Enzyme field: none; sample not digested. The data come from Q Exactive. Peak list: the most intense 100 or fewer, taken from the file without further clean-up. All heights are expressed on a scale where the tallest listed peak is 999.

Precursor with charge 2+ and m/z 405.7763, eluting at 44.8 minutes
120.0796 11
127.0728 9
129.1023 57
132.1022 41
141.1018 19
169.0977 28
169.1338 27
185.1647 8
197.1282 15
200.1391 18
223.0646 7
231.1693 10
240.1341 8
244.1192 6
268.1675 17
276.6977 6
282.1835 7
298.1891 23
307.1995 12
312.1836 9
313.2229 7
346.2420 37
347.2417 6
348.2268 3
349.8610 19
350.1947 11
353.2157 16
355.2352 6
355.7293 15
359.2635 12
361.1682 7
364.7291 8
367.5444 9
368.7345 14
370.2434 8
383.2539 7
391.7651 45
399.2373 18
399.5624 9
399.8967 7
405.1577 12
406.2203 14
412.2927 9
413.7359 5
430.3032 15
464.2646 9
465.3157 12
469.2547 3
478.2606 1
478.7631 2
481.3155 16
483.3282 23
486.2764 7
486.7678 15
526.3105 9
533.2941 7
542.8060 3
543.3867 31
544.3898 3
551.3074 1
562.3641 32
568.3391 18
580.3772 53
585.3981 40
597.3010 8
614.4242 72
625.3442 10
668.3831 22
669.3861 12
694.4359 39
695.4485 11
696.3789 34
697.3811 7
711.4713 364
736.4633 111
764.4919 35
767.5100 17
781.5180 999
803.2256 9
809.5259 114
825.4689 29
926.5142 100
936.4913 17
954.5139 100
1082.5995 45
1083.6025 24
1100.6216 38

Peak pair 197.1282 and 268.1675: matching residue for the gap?
Between the peaks lies a gap of 71.0393, matching alanine (A), for which the residue mass is 71.0371.

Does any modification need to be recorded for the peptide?
No, nothing to report.

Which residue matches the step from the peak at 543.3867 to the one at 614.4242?
Taking the difference yields 71.0375, in agreement with alanine (A), residue mass 71.0371.

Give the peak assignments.
y7 (711.4713), y6 (614.4242), b6 (580.3772), y1 (132.1022), y7-NH3 (694.4359), b6-H2O (562.3641), y5 (543.3867), a2 (169.1338), b3 (268.1675), internal-PALAK (481.3155), internal-PALA (353.2157), y4 (430.3032), b2 (197.1282), y3 (359.2635), y2 (231.1693), y4-H2O (412.2927), b6-NH3^2 (282.1835), internal-LAK (313.2229), y5 isotope (544.3898)

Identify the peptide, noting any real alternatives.
VPALAKVL, probability 0.98

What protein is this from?
Protein phosphatase EYA3 (EYA3, Q99504), residues 487 to 494.